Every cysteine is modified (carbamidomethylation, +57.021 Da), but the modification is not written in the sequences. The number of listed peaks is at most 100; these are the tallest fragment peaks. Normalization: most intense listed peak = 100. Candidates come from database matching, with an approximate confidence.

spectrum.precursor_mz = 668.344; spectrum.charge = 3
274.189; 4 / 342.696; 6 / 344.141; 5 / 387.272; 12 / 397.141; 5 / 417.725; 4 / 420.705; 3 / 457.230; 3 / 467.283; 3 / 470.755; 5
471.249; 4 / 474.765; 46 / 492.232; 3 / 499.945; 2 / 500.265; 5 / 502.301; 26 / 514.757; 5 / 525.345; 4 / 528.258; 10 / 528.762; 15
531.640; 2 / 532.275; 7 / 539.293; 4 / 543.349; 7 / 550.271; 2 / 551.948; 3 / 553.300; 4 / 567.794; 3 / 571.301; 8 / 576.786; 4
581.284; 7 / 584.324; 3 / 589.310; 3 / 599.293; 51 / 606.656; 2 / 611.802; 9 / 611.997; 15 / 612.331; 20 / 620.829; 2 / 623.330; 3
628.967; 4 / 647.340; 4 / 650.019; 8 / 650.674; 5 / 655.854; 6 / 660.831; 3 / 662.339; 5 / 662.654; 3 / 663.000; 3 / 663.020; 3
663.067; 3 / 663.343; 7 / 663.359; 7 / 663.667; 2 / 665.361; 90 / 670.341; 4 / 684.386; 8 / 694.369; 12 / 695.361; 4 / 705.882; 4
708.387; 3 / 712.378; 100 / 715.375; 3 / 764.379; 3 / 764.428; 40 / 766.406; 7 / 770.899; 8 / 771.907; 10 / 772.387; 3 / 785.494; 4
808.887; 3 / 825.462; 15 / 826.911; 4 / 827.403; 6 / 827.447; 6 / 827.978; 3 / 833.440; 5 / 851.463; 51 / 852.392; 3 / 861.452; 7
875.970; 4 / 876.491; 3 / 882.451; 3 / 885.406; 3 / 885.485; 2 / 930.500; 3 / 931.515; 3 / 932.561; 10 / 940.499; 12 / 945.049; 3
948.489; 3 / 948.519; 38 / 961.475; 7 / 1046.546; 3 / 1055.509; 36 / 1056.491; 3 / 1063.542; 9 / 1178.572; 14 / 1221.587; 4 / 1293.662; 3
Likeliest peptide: IGHGYAIIDDPSVYN[Deamidated]LVR (confident)
Mods: deamidation on N15
Calculated monoisotopic mass: 2002.0160 Da
Neutral mass: 2002.010 Da
Matched peaks:
712.378 → b7
665.361 → y5
599.293 → b6
851.463 → y7
474.765 → y8++
764.428 → y6
948.519 → y8
1055.509 → b10
502.301 → y4
825.462 → b8
1178.572 → y10
694.369 → b7-H2O
940.499 → b9
387.272 → y3
528.258 → b5
1063.542 → y9
684.386 → a7
571.301 → a6
581.284 → b6-H2O
532.275 → y9++
470.755 → b9++
833.440 → y7-H2O
500.265 → a5
662.339 → prec-H2O+++
274.189 → y2
1221.587 → b12-H2O
417.725 → y7-NH3++
576.786 → b11++
930.500 → y8-H2O
808.887 → b15++
660.831 → b13-H2O++
457.230 → internal IIDD
567.794 → b11-H2O++

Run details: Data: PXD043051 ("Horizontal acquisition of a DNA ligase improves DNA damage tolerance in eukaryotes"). Taxon: Adineta vaga. Conditions of this sample: material: whole animal soluble protein extract. Proteolysis was carried out with trypsin. Tandem mass spectra were obtained on timsTOF Pro.